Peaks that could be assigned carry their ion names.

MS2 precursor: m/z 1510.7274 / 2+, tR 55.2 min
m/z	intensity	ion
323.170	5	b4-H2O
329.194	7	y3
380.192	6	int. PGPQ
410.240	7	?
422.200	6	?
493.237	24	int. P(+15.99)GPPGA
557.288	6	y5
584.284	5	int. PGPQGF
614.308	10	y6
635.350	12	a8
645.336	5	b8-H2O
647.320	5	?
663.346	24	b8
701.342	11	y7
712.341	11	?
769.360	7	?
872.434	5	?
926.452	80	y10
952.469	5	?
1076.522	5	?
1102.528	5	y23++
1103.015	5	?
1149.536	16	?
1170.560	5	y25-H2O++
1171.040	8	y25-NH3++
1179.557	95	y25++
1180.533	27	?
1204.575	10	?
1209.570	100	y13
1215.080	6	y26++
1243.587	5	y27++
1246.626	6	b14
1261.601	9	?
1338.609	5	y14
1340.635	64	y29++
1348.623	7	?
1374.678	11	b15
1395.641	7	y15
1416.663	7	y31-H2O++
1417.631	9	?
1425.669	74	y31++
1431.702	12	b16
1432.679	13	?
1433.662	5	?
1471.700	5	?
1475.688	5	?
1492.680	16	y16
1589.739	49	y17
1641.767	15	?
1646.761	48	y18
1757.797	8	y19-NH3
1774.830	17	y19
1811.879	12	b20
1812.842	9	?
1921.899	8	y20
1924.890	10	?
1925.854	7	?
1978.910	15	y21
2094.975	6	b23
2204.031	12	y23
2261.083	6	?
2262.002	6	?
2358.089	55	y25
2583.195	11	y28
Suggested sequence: GLP(+15.99)GPPGAPGPQGFQGPPGEPGEPGASGPMGPR
Estimated probability: 70%
Competing matches: none found

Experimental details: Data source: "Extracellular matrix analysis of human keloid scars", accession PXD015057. Sample from Homo sapiens. Experimental condition: material: dermis (de-epithelialized skin); extract: 4 M guanidine hydrochloride (integral ECM fraction). The proteins had been digested by trypsin. The instrument was Q Exactive.